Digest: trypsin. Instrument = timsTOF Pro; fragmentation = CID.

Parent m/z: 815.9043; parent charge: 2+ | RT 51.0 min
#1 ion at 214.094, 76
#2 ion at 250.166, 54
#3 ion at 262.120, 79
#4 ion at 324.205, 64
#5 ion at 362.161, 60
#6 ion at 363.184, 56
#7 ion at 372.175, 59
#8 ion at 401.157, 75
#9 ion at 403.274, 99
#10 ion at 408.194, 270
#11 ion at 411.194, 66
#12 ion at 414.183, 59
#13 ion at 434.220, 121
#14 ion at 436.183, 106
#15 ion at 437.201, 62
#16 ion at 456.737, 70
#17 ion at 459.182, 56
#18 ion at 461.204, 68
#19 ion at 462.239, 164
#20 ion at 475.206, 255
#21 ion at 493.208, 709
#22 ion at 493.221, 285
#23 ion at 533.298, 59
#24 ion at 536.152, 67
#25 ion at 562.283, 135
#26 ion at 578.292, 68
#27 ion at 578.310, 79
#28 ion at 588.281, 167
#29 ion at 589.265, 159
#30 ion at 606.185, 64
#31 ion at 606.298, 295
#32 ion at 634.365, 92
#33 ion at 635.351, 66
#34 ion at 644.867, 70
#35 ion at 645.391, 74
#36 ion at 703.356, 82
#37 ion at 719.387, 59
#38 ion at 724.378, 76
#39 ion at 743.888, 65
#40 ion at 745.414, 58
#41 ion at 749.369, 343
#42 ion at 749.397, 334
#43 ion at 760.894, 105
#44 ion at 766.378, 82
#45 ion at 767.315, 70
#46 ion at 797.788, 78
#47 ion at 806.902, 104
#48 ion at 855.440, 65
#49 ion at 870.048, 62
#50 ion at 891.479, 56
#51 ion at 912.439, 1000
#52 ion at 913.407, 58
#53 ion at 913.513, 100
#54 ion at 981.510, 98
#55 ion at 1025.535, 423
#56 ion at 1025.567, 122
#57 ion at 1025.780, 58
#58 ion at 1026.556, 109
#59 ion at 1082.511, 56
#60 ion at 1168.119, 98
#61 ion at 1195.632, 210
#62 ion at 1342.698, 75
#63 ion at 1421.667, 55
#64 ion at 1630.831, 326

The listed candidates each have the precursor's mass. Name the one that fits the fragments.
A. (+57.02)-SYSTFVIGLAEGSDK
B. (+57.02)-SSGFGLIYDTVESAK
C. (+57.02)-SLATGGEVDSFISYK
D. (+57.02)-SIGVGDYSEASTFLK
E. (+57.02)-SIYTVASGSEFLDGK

Option B: (+57.02)-SSGFGLIYDTVESAK.

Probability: 85%
Ions assigned: [(262.120, "internal GFG"), (408.194, "a4"), (434.220, "y4"), (436.183, "b4"), (475.206, "b5-H2O"), (493.208, "b5"), (533.298, "y5"), (588.281, "b6-H2O"), (606.298, "b6"), (719.387, "b7"), (743.888, "y14++"), (749.369, "y7"), (806.902, "precursor-H2O++"), (912.439, "y8"), (1025.535, "y9"), (1195.632, "y11"), (1342.698, "y12")]